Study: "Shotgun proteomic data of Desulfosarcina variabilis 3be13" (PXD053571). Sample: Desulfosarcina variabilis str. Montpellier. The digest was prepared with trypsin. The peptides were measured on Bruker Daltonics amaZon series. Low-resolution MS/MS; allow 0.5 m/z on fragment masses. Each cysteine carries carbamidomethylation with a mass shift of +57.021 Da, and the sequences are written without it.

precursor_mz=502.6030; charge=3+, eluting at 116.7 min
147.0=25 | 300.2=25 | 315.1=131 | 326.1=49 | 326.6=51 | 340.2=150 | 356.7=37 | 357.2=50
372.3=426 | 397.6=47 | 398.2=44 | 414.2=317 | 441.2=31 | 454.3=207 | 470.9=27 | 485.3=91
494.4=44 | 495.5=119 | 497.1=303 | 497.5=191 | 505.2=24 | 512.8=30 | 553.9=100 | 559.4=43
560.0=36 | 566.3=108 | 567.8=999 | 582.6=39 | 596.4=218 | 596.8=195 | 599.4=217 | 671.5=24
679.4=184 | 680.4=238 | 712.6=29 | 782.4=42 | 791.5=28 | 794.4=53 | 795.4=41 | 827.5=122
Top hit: RMDYIDINLGPAK
ID confidence: confident, 99%
Modified residues: none
Calculated mass: 1504.7708 Da
Share of listed intensity explained: 72%
Bond coverage: 8 of 12
Precursor neutral mass: 1504.787 Da
Residues whose order the peaks leave open: R1-Y4, P11-A12
Fragment ions: 567.8 -> b(9)++; 372.3 -> y(4); 414.2 -> y(8)++; 680.4 -> b(12)++; 596.4 -> b(10)++; 599.4 -> y(6); 454.3 -> b(7)++; 679.4 -> b(5); 340.2 -> b(5)++; 315.1 -> y(3); 827.5 -> y(8); 566.3 -> b(4); 485.3 -> y(5); 794.4 -> b(6); 397.6 -> b(6)++; 356.7 -> y(7)++; 712.6 -> y(7); 470.9 -> y(9)++; 300.2 -> y(6)++; 147.0 -> y(1); 671.5 -> b(12)-H2O++